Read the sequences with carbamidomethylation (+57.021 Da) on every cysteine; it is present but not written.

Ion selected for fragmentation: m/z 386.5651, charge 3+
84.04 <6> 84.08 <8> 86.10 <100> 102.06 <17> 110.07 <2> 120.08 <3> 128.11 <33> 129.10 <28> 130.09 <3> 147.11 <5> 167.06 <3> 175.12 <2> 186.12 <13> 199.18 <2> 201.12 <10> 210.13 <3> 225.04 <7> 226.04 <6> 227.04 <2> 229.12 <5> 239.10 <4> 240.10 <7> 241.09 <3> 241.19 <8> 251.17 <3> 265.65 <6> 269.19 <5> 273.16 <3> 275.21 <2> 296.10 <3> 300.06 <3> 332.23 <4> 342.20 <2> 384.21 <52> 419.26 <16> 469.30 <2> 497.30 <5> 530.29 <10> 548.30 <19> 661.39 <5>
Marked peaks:
- 147.11: y1
- 275.21: y2
- 332.23: y3
- 419.26: y4
- 210.13: y4^2
- 548.30: y5
- 661.39: y6
- 269.19: b2
- 384.21: b3
- 497.30: b4
- 129.10: y1-H2O
- 130.09: y1-NH3
- 530.29: y5-H2O
- 265.65: y5-H2O^2
- 251.17: b2-H2O
- 128.11: a1
- 241.19: a2
- 469.30: a4
- 186.12: internal GK
- 201.12: internal LD-CO
- 229.12: internal LD
- 273.16: internal SGK
- 342.20: internal LDL
- 84.04: Imm-E-H2O
- 84.08: Imm-K-NH3
- 86.10: Imm-L/I
- 102.06: Imm-E
Top candidate: (ac)-ILDLIESGKK (confidence 90%)
PTMs: acetylation on the N-terminus; Monoisotopic mass: 1156.6703 Da; Precursor mass error: +2.7 ppm; Explained intensity: 89%; Cleavages seen: 8 of 9; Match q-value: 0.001; Source protein: Aldehyde dehydrogenase 1A1 (ALDH1A1, P00352); Location: 354-363; Organism: Homo sapiens; Measured neutral mass: 1156.673 Da

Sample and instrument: The sample was sourced from Homo sapiens. Digestion was done with trypsin. Fragmentation was carried out by HCD, with Q Exactive Plus as the instrument.